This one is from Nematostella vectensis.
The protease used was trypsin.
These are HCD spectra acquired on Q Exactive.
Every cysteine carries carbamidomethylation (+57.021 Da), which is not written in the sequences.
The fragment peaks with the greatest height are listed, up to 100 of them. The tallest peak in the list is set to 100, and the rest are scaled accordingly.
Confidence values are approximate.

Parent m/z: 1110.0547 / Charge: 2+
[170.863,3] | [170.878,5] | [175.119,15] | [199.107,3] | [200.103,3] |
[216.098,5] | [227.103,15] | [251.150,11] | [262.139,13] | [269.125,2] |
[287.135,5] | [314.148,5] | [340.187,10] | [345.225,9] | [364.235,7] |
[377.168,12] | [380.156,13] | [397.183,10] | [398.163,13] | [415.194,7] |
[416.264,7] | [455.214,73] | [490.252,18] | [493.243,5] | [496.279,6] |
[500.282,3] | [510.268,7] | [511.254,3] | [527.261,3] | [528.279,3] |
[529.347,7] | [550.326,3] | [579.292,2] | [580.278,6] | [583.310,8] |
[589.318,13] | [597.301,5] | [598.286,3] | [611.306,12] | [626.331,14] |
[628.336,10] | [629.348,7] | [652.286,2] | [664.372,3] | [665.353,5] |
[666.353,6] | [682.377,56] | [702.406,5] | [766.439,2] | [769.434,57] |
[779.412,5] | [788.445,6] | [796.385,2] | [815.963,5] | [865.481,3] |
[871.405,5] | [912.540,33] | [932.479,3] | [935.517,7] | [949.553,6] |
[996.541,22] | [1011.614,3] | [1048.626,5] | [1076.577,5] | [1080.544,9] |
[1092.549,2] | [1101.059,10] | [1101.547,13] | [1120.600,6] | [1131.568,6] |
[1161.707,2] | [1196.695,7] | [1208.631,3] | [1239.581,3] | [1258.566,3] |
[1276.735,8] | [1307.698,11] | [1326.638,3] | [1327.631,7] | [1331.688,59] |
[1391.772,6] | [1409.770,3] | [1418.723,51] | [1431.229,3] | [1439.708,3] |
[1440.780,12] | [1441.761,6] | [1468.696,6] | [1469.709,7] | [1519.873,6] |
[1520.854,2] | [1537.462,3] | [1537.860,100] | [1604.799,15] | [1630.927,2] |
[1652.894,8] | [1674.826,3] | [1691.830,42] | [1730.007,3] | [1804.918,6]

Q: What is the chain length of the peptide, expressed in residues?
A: Residues: 20.

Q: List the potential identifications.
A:
#1 QANTISWSPNGQFCVLAGLR: 0.99

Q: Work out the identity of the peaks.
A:
175.12 → y1
200.10 → b2
269.13 → internal PNG
287.14 → internal ANT
314.15 → b3
345.23 → y3
397.18 → b4-H2O
415.19 → b4
416.26 → y4
500.28 → a5
510.27 → b5-H2O
511.25 → b5-NH3
528.28 → b5
529.35 → y5
597.30 → b6-H2O
598.29 → b6-NH3
666.35 → y12^2
788.45 → y7
935.52 → y8
1101.06 → p-H2O^2
1101.55 → p-NH3^2
1120.60 → y10
1331.69 → y12
1418.72 → y13
1604.80 → y14
1691.83 → y15
1804.92 → y16
Another precursor seems to contribute: VKPELDPPFGQVPLLVIDDK (2+, m/z 1110.11): y2 262.14, y3 377.17, y4 490.25, y5 589.32, b6 682.38, y6 702.41, y8 912.54, y9 1011.61, y11 1196.70, b11 1208.63, b12 1307.70, y14 1537.86, b15 1630.93, y15 1652.89